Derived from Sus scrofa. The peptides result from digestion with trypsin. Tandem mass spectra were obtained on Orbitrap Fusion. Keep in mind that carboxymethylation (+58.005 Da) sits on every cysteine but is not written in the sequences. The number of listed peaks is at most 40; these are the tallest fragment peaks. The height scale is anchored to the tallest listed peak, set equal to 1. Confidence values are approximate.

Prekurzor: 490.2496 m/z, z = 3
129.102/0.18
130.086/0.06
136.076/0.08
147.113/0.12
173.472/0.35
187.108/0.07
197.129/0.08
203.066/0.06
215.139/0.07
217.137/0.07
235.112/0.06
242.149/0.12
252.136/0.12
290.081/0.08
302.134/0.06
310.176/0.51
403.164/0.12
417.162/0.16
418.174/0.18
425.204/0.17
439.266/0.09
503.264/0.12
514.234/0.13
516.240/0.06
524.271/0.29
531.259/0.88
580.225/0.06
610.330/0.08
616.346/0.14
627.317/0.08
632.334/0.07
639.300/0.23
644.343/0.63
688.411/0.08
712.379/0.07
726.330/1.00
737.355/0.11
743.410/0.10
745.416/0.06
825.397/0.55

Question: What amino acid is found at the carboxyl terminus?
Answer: K, lysine.

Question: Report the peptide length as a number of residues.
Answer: 12 residues long.

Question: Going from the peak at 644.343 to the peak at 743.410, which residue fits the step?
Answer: A difference of 99.067 is observed; it matches valine (V), residue mass 99.068.

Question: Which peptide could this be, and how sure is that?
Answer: KCQILVSDVDYK
Confidence: 99%
Could also be: nothing close

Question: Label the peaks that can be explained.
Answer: y1 147.113, y2 310.176, y3 425.204, y4 524.271, y5 639.300, y6 726.330, y7 825.397, b3 418.174, b4 531.259, b5 644.343, b6 743.410, y1-H2O 129.102, y1-NH3 130.086, b4-NH3 514.234, b5-NH3 627.317, a4 503.264, a5 616.346, int. VS 187.108, int. SD 203.066, int. QI 242.149, int. CQ 290.081, int. VSD 302.134, int. CQI 403.164, int. SDVD 417.162, imm. Y 136.076

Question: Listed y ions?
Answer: y1, y2, y3, y4, y5, y6 and y7.

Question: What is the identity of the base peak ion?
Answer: m/z: 726.330 | Ion: y6 | Description: the last 6 residues (SDVDYK), charge 1+